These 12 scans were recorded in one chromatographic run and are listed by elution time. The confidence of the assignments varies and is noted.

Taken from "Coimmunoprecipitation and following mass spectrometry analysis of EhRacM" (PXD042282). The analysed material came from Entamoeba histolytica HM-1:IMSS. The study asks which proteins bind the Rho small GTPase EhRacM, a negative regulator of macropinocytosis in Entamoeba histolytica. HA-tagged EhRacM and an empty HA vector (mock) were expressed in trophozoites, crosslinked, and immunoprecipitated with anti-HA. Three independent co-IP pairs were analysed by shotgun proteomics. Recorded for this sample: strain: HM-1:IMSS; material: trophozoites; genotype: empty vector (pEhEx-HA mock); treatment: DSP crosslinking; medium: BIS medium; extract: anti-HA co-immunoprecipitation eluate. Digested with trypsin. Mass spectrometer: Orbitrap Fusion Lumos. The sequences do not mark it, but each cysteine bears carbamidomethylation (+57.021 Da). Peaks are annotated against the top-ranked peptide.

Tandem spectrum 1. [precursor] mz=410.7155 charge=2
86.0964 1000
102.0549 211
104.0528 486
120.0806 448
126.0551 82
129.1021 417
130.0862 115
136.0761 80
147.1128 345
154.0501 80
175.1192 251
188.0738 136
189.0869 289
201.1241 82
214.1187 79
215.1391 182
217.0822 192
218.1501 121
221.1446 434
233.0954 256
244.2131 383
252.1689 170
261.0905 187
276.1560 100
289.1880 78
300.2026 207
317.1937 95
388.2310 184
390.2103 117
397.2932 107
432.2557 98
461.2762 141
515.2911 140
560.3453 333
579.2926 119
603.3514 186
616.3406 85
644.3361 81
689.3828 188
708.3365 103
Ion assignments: 147.11 y1, 218.15 y2, 289.19 y3, 461.28 y5, 560.35 y6, 689.38 y7, 261.09 b2, 129.10 y1-H2O, 130.09 y1-NH3, 201.12 y2-NH3, 233.10 a2, 214.12 int(AAA), 102.05 Imm-E, 104.05 Imm-M
Rank 1: MEVTAAAK
Confidence in the match: near certain, 99%
Modified residues: none | Backbone bonds with an ion: 6 of 7 | Observed mass: 819.416 Da

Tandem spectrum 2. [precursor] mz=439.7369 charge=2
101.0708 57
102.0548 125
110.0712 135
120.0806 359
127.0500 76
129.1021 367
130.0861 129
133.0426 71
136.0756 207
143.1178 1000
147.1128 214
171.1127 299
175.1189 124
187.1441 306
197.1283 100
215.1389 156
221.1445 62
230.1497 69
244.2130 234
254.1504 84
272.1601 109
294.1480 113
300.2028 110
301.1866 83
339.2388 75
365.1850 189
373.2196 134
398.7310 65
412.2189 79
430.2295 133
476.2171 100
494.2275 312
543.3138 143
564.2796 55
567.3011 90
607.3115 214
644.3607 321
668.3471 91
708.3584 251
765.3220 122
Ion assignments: 147.11 y1, 294.15 y2, 365.19 y3, 494.23 y4, 607.31 y5, 708.36 y6, 171.11 b2, 272.16 b3, 129.10 y1-H2O, 130.09 y1-NH3, 230.15 y2-CH4SO, 301.19 y3-CH4SO, 430.23 y4-CH4SO, 476.22 y4-H2O, 543.31 y5-CH4SO, 644.36 y6-CH4SO, 254.15 b3-H2O, 143.12 a2, 187.14 int(LT-CO), 197.13 int(LT-H2O), 215.14 int(LT), 102.05 Imm-E
Rank 1: GLTLEAM(+15.99)K
Confidence in the match: near certain, 99%
Modified residues: oxidation on M7 | Backbone bonds with an ion: 6 of 7 | Observed mass: 877.459 Da

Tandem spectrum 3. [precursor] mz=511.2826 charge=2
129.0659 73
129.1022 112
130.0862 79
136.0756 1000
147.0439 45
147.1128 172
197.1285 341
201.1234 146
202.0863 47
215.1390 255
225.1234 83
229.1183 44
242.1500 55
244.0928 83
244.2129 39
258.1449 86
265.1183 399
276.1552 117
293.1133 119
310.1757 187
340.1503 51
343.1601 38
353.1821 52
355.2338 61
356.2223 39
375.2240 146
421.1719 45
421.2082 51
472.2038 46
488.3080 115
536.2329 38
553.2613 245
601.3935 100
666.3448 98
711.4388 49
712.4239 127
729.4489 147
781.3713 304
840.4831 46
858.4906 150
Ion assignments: 147.11 y1, 276.16 y2, 375.22 y3, 488.31 y4, 601.39 y5, 729.45 y6, 858.49 y7, 293.11 b2, 421.17 b3, 129.10 y1-H2O, 130.09 y1-NH3, 258.14 y2-H2O, 711.44 y6-H2O, 712.42 y6-NH3, 356.22 y6-H2O++, 840.48 y7-H2O, 265.12 a2, 201.12 int(VE-CO), 229.12 int(VE), 242.15 int(QL), 355.23 int(QLL), 136.08 Imm-Y
Rank 1: YEQLLVEK
Confidence in the match: near certain, 99%
Modified residues: none | Backbone bonds with an ion: 7 of 7 | Observed mass: 1020.551 Da

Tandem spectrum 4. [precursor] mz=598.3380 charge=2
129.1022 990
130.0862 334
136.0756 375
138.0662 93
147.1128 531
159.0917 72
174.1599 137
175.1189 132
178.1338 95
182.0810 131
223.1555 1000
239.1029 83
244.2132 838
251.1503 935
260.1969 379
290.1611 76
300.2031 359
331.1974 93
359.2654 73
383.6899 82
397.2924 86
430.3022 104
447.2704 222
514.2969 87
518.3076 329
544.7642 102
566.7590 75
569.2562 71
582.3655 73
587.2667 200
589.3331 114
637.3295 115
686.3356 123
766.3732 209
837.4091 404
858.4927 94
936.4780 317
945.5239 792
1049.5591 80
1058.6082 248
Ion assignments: 147.11 y1, 260.20 y2, 359.27 y3, 430.30 y4, 858.49 y8, 945.52 y9, 1058.61 y10, 251.15 b2, 637.33 b6, 766.37 b7, 383.69 b7++, 837.41 b8, 936.48 b9, 1049.56 b10, 129.10 y1-H2O, 130.09 y1-NH3, 223.16 a2, 589.33 parent-H2O++
Rank 1: HLSGLEEAVLK
Confidence in the match: near certain, 99%
Modified residues: none | Backbone bonds with an ion: 8 of 10 | Observed mass: 1194.661 Da

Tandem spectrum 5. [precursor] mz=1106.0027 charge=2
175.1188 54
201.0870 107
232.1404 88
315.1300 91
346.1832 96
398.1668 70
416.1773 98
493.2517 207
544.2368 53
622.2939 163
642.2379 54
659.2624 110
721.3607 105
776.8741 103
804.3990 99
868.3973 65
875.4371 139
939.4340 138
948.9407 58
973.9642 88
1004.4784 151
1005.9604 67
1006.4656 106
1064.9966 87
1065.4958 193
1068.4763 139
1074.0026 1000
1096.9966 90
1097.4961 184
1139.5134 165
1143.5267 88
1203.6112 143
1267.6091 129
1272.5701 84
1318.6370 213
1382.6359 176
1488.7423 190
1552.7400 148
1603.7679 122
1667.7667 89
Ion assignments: 175.12 y1, 232.14 y2, 346.18 y3, 493.25 y4, 622.29 y5, 721.36 y6, 868.40 y7, 939.43 y8, 1068.48 y9, 1139.51 y10, 1267.61 y11, 1382.64 y12, 1552.74 y14, 776.87 y14++, 1667.77 y15, 948.94 y17++, 1005.96 y18++, 201.09 b2, 315.13 b3, 416.18 b4, 544.24 b5, 659.26 b6, 1143.53 b11, 1272.57 b12, 804.40 y7-CH4SO, 875.44 y8-CH4SO, 1004.48 y9-CH4SO, 1203.61 y11-CH4SO, 1318.64 y12-CH4SO, 1488.74 y14-CH4SO, 1603.77 y15-CH4SO, 973.96 y18-CH4SO++, 398.17 b4-H2O, 642.24 b6-NH3, 1074.00 parent-CH4SO++, 1097.00 parent-H2O++, 1097.50 parent-NH3++, 1006.47 y18++ M+1
Rank 1: AENTQDGIDKAEAM(+15.99)VEFNGR
Confidence in the match: near certain, 99%
Modified residues: oxidation on M14 | Backbone bonds with an ion: 17 of 19 | Observed mass: 2209.991 Da

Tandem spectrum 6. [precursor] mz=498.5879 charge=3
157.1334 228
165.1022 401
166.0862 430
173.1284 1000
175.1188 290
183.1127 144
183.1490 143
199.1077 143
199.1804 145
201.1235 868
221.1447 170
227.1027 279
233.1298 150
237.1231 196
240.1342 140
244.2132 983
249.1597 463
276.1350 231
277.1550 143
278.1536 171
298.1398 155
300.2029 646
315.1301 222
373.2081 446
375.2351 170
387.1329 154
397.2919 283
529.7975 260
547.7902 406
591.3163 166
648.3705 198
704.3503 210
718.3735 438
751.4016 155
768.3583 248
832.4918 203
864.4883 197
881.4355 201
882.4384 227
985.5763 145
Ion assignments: 373.21 y3, 648.37 y5, 832.49 y7, 529.80 y9++, 276.14 b2
Rank 1: FQCPEALFKPEK
Confidence in the match: very likely, 90%
Modified residues: only the fixed ones | Backbone bonds with an ion: 5 of 11 | Observed mass: 1492.742 Da

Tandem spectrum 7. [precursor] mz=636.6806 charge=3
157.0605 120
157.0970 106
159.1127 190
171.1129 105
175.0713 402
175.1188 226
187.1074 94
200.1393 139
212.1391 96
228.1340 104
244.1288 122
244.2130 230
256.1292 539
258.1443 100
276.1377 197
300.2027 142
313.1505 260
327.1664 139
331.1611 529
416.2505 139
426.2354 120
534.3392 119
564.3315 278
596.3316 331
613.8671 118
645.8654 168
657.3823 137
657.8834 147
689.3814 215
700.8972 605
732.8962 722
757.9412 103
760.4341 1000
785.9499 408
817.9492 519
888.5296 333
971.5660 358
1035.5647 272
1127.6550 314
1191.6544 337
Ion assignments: 175.12 y1, 534.34 y4, 760.43 y6, 888.53 y7, 1035.56 y8, 1191.65 y10, 596.33 y10++, 645.87 y11++, 689.38 y12++, 732.90 y13++, 817.95 y15++, 175.07 b2, 331.16 b4, 971.57 y8-CH4SO, 1127.66 y10-CH4SO, 564.33 y10-CH4SO++, 613.87 y11-CH4SO++, 657.38 y12-CH4SO++, 700.90 y13-CH4SO++, 785.95 y15-CH4SO++, 157.06 b2-H2O, 256.13 b3-H2O, 313.15 b4-H2O, 426.24 b5-H2O, 157.10 int(VG), 159.11 int(SV-CO), 171.11 int(GI), 187.11 int(SV), 244.13 int(SVG), 258.14 int(GIS), 276.14 int(M(+15.99)K), 657.88 y12-CH4SO++ M+1
Rank 1: SSVGISSVGVM(+15.99)KPEFIVR
Confidence in the match: near certain, 99%
Modified residues: oxidation on M11 | Backbone bonds with an ion: 12 of 17 | Observed mass: 1907.020 Da

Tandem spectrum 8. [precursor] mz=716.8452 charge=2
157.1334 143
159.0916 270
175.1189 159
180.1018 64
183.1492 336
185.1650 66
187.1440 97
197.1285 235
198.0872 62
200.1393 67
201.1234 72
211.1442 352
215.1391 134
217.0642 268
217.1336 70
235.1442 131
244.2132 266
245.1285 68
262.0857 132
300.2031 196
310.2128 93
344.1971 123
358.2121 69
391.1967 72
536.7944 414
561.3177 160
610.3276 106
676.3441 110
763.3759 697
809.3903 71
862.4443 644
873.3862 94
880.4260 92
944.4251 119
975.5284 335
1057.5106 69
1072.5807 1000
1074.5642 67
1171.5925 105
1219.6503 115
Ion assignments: 1074.56 y8, 1171.59 y9, 262.09 b2, 1057.51 y8-NH3, 198.09 b2-CH4SO
Rank 1: M(+15.99)NPDEFYLFIK
Confidence in the match: toss-up, 60%
Observed mass: 1431.676 Da

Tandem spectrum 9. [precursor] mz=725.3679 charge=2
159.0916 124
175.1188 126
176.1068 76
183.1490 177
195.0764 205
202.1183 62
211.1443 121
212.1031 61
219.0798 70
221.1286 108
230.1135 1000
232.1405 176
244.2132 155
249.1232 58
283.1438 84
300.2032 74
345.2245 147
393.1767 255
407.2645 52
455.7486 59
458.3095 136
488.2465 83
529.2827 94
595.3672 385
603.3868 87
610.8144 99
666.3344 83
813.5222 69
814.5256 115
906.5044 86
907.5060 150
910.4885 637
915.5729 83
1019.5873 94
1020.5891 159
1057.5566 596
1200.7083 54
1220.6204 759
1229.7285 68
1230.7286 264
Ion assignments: 175.12 y1, 232.14 y2, 345.22 y3, 458.31 y4, 595.37 y5, 910.49 y7, 455.75 y7++, 1057.56 y8, 529.28 y8++, 1220.62 y9, 610.81 y9++, 230.11 b2, 393.18 b3, 666.33 y10-NH3++, 212.10 b2-H2O, 202.12 a2, 159.09 Imm-W
Rank 1: TQYFWEHLLGR
Confidence in the match: near certain, 99%
Modified residues: none | Backbone bonds with an ion: 8 of 10 | Observed mass: 1448.721 Da

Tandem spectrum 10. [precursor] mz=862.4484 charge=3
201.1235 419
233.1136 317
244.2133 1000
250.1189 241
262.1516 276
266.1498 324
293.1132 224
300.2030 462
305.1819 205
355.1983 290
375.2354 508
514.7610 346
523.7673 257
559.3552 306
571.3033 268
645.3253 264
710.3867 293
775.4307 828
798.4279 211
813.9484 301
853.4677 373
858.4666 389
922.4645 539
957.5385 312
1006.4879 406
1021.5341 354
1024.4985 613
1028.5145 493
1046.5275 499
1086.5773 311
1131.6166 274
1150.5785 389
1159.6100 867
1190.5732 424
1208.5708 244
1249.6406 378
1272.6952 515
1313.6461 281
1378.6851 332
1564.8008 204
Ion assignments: 262.15 y2, 375.24 y3, 559.36 y5, 775.43 y7, 922.46 y8, 1021.53 y9, 1150.58 y10, 1313.65 y11, 1046.53 b9, 523.77 b9++, 1159.61 b10, 1272.70 b11, 1564.80 b13, 858.47 y8-CH4SO, 957.54 y9-CH4SO, 1086.58 y10-CH4SO, 1249.64 y11-CH4SO, 1028.51 b9-H2O, 514.76 b9-H2O++, 571.30 b10-H2O++, 1131.62 a10, 201.12 int(LS), 293.11 int(YE)
Rank 1: TTFRPENLSILYEVM(+15.99)SEAILSR
Confidence in the match: very likely, 90%
Modified residues: oxidation on M15 | Backbone bonds with an ion: 10 of 21 | Observed mass: 2584.323 Da

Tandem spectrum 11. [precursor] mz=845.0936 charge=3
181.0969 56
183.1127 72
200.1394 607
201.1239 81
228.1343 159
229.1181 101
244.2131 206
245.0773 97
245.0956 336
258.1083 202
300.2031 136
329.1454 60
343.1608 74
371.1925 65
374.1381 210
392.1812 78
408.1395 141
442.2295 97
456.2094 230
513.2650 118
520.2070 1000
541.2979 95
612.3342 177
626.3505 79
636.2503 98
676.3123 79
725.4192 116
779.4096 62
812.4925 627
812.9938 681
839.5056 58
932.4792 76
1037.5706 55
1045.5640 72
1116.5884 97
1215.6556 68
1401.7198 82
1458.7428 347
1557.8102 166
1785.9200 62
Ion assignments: 1116.59 y9, 1215.66 y10, 1401.72 y12, 1458.74 y13, 1557.81 y14, 779.41 y14++, 1785.92 y16, 228.13 b2, 343.16 b3, 200.14 a2, 392.18 int(YID), 408.14 int(DEY)
Rank 1: NIDEYIDIVGGEVNENLEELKK
Confidence in the match: very likely, 90%
Modified residues: none | Backbone bonds with an ion: 8 of 21 | Observed mass: 2532.259 Da
Probable co-eluting peptide: VAADALAILDTIPM(+15.99)EQ [z=2] - 520.21 y4, 541.30 b6, 612.33 b7, 725.42 b8

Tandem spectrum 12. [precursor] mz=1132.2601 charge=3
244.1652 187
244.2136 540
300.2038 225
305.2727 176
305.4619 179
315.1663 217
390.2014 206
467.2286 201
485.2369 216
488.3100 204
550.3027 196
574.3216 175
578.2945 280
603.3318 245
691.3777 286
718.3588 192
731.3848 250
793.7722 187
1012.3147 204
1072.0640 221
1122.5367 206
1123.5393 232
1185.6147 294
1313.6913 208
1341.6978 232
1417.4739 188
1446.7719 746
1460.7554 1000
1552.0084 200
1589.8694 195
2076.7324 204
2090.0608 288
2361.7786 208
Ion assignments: 488.31 y4, 603.33 y5, 718.36 y6, 1122.54 y9, 1460.76 y12, 1341.70 y23++, 1446.77 y25++, 315.17 b3, 485.24 b5-H2O, 578.29 int(PLGYF), 691.38 int(PLGYFI), 1123.54 y9 M+1
Rank 1: LSNSTPLGYFIIDEGLTIPLKFEQDDVLEK
Confidence in the match: very likely, 90%
Modified residues: none | Backbone bonds with an ion: 8 of 29 | Observed mass: 3393.758 Da